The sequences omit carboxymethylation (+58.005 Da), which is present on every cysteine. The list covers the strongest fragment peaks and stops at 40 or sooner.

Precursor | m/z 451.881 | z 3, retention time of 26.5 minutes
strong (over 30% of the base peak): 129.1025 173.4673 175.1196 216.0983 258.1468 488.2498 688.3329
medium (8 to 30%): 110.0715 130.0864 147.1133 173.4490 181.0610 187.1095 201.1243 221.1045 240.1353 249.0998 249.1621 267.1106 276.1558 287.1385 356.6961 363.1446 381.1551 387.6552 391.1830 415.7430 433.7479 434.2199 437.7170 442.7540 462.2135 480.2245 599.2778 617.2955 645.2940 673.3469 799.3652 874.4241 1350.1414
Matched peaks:
147.1133 y1
276.1558 y2
391.1830 y3
874.4241 y7
437.7170 y7^2+
267.1106 b2
381.1551 b3
480.2245 b4
129.1025 y1-H2O
130.0864 y1-NH3
258.1468 y2-H2O
249.0998 b2-H2O
363.1446 b3-H2O
462.2135 b4-H2O
110.0715 Imm-H
Top candidate: EHNVPEEKDEK
Est. probability: 0.99
Lower-ranked matches: none close
PTMs: none; Elemental formula: C56H88N16O23; Calculated monoisotopic mass: 1352.6208 Da; Matched intensity: 37%; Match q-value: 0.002; Source protein: Syntaxin-binding protein 5 (STXBP5, Q5T5C0); Position in protein: 880-890; Taxon: Homo sapiens; Measured neutral mass: 1352.621 Da; Stretches of unproven order: E1-H2, P5-K8

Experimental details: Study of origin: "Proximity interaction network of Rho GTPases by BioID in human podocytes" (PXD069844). Biological source: Homo sapiens. The digestion used trypsin. For these measurements the instrument was Orbitrap Fusion.